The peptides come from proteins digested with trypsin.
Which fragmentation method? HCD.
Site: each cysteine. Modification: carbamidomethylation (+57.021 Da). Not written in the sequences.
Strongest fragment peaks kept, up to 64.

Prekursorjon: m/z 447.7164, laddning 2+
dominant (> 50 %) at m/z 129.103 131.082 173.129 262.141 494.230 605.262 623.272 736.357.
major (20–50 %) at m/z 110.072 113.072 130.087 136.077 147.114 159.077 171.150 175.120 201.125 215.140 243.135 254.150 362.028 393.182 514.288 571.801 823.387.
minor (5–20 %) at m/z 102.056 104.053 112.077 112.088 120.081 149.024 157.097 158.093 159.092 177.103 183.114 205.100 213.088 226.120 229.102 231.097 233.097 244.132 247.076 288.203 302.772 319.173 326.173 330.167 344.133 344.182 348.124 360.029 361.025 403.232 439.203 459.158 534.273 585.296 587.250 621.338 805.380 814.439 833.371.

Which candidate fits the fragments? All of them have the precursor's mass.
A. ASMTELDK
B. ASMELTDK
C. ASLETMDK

C
Number of matched b and y ions: 5 for A, 5 for B and 8 for C.

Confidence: 0.99
Assignments:
imm. E: 102.056
imm. M: 104.053
y1-H2O: 129.103
y1-NH3: 130.087
a2: 131.082
y1: 147.114
b2: 159.077
int(SL-CO): 173.129
int(SL-H2O): 183.114
int(SL): 201.125
int(TM-CO): 205.100
int(ET-H2O): 213.088
int(LE-CO): 215.140
int(ET): 231.097
int(TM): 233.097
int(LE): 243.135
y2-H2O: 244.132
int(MD): 247.076
b3-H2O: 254.150
y2: 262.141
int(LET-H2O): 326.173
int(SLE): 330.167
int(LET): 344.182
int(TMD): 348.124
y3: 393.182
parent-NH3++: 439.203
y4: 494.230
y5-H2O: 605.262
y5: 623.272
y6: 736.357
y7-H2O: 805.380
y7: 823.387